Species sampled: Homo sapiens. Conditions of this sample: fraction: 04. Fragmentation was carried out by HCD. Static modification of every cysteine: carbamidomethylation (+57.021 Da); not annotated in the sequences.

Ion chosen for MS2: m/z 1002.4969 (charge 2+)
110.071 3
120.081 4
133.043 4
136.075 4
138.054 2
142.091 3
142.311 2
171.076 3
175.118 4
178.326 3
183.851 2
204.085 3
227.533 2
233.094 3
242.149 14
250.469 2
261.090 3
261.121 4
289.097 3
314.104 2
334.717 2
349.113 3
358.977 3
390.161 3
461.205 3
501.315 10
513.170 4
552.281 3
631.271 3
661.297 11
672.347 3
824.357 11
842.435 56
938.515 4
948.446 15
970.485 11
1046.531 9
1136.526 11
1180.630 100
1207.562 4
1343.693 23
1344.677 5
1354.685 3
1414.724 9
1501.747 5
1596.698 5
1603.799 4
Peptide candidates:
1. LQCTSAYPLQPEDVNLR (99%)
Modified residues: only the fixed ones; Elemental formula: C86H138N24O29S; Monoisotopic mass: 2002.9782 Da; Precursor mass error: +0.5 ppm; Intensity explained: 69%; Bond coverage: 9 of 16; Organism: Homo sapiens; Residues the ladder does not order: L1-Q2, C3-T4, P8-L9, P11-D13, V14-L16
Annotated peaks:
133.043	C(cam) immonium
136.075	Y immonium
175.118	y1
242.149	b2
261.121	int(YP)
289.097	int(QC)
501.315	y4
661.297	b6
672.347	y11++
824.357	b7
842.435	y7
970.485	y8
1180.630	y10
1343.693	y11
1414.724	y12
1501.747	y13